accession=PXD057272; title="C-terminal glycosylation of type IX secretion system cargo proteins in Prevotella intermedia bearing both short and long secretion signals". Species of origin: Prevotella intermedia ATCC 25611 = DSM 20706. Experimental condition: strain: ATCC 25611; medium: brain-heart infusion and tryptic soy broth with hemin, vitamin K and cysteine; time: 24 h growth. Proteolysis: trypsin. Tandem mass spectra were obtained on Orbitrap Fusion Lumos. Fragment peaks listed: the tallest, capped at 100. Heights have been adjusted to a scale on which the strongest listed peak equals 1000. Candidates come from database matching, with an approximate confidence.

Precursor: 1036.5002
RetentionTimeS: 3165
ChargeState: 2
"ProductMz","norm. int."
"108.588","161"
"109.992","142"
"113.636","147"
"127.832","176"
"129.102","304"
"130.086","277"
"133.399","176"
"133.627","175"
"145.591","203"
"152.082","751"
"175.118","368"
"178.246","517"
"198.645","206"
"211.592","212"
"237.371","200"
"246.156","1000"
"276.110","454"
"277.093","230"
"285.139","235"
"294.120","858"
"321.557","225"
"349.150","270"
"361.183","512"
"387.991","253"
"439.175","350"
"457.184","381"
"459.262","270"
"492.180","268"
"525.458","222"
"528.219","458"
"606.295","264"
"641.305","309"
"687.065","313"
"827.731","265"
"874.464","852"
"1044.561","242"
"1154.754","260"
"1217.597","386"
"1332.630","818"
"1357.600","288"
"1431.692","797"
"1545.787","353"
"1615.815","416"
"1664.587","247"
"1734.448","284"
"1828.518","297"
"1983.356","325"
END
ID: (ac)-HNYAIVDEVDSVLVDDAR
Match probability: 90%
Next best: none
Modified residues: acetylation on the N-terminus
Chemical formula: C89H138N24O33
Calculated monoisotopic mass: 2070.9858 Da
Matched intensity: 55%
Backbone bonds with an ion: 10 of 17
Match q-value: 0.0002
Taxon: Prevotella intermedia
Order not fixed by the main ion series: H1-N2, E8-D10, S11-D15
Interpreted peaks: 246.156 = y2, 294.120 = b2, 874.464 = y8, 1332.630 = y12, 1431.692 = y13, 152.082 = a1, 361.183 = y3, 528.219 = b4, 276.110 = b2-H2O, 1615.815 = y15, 1217.597 = y11, 457.184 = b3, 175.118 = y1, 439.175 = b3-H2O, 641.305 = b5, 349.150 = int NYA, 277.093 = b2-NH3